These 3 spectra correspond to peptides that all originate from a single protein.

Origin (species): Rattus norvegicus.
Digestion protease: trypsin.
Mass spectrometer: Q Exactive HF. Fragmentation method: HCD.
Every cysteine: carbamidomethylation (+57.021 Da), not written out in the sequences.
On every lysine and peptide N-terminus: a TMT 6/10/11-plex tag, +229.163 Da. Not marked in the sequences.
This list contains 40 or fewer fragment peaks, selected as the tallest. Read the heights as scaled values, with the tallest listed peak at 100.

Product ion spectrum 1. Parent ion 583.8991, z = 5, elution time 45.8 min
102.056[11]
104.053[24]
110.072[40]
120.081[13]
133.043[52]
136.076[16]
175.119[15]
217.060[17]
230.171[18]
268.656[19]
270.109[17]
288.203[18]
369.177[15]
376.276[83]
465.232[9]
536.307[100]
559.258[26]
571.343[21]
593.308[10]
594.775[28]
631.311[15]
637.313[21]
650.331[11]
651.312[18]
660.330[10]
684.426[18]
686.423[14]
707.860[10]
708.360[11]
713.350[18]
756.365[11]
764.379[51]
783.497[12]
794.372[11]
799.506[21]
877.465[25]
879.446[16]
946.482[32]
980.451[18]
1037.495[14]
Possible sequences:
* CEAFGWHAIIVDGHSVEELCK (99%)
Assignments:
m/z 376.276: y1
m/z 536.307: y2
m/z 268.656: y2(2+)
m/z 794.372: b5
m/z 980.451: b6
m/z 559.258: b7(2+)
m/z 594.775: b8(2+)
m/z 707.860: b10(2+)
m/z 637.313: b15(3+)
m/z 713.350: b17(3+)
m/z 756.365: b18(3+)
m/z 102.056: imm. E
m/z 110.072: imm. H
m/z 120.081: imm. F
m/z 133.043: imm. C(cam)
m/z 230.171: cleaved tag
m/z 708.360: b10(2+) M+1

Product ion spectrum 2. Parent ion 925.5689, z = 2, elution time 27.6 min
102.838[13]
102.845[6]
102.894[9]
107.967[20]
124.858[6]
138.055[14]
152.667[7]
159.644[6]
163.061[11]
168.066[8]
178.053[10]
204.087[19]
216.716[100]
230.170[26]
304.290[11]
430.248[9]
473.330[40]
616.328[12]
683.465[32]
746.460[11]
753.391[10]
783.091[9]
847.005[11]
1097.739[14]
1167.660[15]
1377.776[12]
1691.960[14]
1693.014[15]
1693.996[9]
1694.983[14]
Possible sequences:
* EAWHGKPLPK (99%)
Assignments:
m/z 473.330: y2
m/z 683.465: y4
m/z 1097.739: y6
m/z 746.460: y9(2+)
m/z 430.248: b2
m/z 616.328: b3
m/z 753.391: b4
m/z 1167.660: b6
m/z 230.170: cleaved tag

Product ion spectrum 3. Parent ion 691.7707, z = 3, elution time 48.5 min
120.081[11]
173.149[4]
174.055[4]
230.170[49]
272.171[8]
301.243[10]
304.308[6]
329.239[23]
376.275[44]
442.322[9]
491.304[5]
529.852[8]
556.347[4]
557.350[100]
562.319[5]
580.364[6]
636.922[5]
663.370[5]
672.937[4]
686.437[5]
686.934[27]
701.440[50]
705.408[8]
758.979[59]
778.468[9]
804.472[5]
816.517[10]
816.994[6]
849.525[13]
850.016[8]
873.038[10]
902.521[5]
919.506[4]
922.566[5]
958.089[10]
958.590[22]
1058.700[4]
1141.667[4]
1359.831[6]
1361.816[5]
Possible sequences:
* VLDPFTIKPLDK (99%)
Assignments:
m/z 376.275: y1
m/z 491.304: y2
m/z 701.440: y4
m/z 1058.700: y5
m/z 529.852: y5(2+)
m/z 636.922: y7(2+)
m/z 758.979: y9(2+)
m/z 873.038: y11(2+)
m/z 329.239: b1
m/z 442.322: b2
m/z 557.350: b3
m/z 902.521: b6
m/z 686.934: b8(2+)
m/z 849.525: b11(2+)
m/z 301.243: a1
m/z 816.517: int. PFTIK
m/z 120.081: imm. F
m/z 230.170: cleaved tag

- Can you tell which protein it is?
  Transketolase (Tkt, P50137).

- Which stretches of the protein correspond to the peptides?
  CEAFGWHAIIVDGHSVEELCK (206-226), EAWHGKPLPK (255-264), VLDPFTIKPLDK (531-542).

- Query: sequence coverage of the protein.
  7% of the protein: 43 of 623 residues.